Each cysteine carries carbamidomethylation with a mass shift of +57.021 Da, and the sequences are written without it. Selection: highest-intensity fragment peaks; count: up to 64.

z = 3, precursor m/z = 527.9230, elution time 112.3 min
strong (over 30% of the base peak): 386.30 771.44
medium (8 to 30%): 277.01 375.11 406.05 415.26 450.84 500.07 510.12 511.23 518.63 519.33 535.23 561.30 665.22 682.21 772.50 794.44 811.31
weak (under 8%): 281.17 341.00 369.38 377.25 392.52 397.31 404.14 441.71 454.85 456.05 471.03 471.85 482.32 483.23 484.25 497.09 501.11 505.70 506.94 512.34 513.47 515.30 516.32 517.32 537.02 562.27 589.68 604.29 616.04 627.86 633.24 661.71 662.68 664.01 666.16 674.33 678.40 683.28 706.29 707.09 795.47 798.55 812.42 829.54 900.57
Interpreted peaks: 375.11 -> y3 +NNK | 561.30 -> y4 +W | 674.33 -> y5 +L | 771.44 -> y6 +P | 386.30 -> y6++ | 900.57 -> y7 +E | 450.84 -> y7++ | 404.14 -> b4 | 535.23 -> b5 +M | 811.31 -> b7 +FE | 406.05 -> b7++ | 511.23 -> b9++ +PL | 682.21 -> b6 or y11++ | 562.27 -> y4 M+1 | 772.50 -> y6 M+1 | 812.42 -> b7 M+1
Match: FANAMFEPLWNNK
Conf.: 99%
PTMs: none; Calculated mass: 1580.7446 Da; Precursor mass error: +1.6 ppm; Explained intensity: 54%; From protein: Glucose-6-phosphate 1-dehydrogenase (zwf, A0A0H3KGM7); Residues: 197-209; Taxon: Staphylococcus aureus; Neutral mass: 1580.747 Da; Order not fixed by the main ion series: F1-A4, N11-K13

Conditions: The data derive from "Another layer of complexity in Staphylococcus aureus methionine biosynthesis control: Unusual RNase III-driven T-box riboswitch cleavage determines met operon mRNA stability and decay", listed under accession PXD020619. Species: Staphylococcus aureus subsp. aureus str. Newman. For digestion, trypsin was used. Fragmentation method: CID. Fragments were measured at unit resolution, so match them within 0.5 m/z.